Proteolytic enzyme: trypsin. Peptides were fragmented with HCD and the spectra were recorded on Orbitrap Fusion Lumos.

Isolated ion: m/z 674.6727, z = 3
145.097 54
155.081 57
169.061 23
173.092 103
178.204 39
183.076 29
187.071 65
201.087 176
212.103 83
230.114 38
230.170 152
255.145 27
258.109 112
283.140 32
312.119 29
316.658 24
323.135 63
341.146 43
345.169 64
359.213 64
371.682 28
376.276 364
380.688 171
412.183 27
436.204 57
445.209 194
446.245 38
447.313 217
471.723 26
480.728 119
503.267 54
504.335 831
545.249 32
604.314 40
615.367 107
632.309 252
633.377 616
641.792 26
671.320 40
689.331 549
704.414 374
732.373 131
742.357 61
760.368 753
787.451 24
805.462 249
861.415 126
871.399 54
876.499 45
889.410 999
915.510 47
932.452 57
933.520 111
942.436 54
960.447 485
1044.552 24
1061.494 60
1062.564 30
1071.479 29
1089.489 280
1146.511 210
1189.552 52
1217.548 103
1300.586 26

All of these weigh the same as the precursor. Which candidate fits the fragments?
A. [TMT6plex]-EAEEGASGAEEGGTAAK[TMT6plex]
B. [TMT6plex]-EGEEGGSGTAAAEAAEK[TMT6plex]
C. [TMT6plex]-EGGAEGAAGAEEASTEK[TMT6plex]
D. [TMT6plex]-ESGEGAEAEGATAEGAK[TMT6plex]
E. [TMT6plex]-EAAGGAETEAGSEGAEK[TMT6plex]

Choose D, [TMT6plex]-ESGEGAEAEGATAEGAK[TMT6plex]. Count the b and y ions that match: 6 for A, 2 for B, 2 for C, 20 for D and 4 for E.

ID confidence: almost certain
Annotated peaks: y1 (376.28), y2 (447.31), y3 (504.34), y4 (633.38), y5 (704.41), y6 (805.46), y7 (876.50), y8 (933.52), y9 (1062.56), b1 (359.21), b2 (446.25), b3 (503.27), b4 (632.31), b5 (689.33), b6 (760.37), b7 (889.41), b8 (960.45), b9 (1089.49), b10 (1146.51), b11 (1217.55), y4-H2O (615.37), y6-H2O (787.45), y8-H2O (915.51), y9-H2O (1044.55), b5-H2O (671.32), b6-H2O (742.36), b7-H2O (871.40), b8-H2O (942.44), b9-H2O (1071.48), b12-H2O (1300.59), a4 (604.31), a6 (732.37), a7 (861.42), a8 (932.45), a9 (1061.49), a11 (1189.55), int AT-CO (145.10), int AT-H2O (155.08), int GE-H2O (169.06), int AT (173.09), int AE-H2O (183.08), int GE (187.07), int AE (201.09), int GAT-H2O (212.10), int GAT (230.11), int EGA (258.11), whole tag (230.17)